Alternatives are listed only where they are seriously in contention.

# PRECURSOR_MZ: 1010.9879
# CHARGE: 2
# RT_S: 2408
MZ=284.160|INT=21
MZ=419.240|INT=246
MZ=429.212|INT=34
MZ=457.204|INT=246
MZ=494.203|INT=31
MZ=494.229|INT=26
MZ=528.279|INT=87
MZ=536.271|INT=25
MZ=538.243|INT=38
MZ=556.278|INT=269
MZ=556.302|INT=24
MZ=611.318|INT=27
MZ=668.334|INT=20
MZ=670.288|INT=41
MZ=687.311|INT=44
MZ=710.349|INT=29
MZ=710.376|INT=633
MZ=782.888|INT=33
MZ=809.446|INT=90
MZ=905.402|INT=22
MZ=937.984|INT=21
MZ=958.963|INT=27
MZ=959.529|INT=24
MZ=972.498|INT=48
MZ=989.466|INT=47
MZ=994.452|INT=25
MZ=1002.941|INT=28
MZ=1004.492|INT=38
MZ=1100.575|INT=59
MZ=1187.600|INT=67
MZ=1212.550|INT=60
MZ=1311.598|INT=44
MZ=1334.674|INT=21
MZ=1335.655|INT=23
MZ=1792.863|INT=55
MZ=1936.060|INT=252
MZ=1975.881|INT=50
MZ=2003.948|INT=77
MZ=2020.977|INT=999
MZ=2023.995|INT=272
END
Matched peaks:
419.240 y3
429.212 a4
457.204 b4
528.279 a5
556.278 b5
556.302 y4
670.288 b6-17
687.311 b6
710.376 y6
782.888 y13^2+
809.446 y7
972.498 y8
1100.575 y9
1187.600 y10
1212.550 b10
1311.598 b11
1334.674 y11
1792.863 y15
2020.977 parent
Match: DINNVMFSQYVPGHPFR (confidence 99%)
Mods: none | Elemental formula: C92H133N25O25S | Mass error: -0.6 ppm | Bond coverage: 11 of 16 | Protein match: FkbM methyltransferase family protein (CCNA_01165, A0A0H3C7G3) | Location: 781-797 | Organism: Caulobacter vibrioides

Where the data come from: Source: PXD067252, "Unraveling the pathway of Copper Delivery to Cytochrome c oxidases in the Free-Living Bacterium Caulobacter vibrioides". Sample source (organism): Caulobacter vibrioides NA1000. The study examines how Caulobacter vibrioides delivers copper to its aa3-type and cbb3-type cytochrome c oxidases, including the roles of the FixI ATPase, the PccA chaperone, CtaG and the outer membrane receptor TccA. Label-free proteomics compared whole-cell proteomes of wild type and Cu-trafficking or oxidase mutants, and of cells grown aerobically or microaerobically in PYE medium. Sample conditions: strain: NA1000; material: whole cells. Peptides were produced with trypsin as the protease. MS instrument: timsTOF Pro.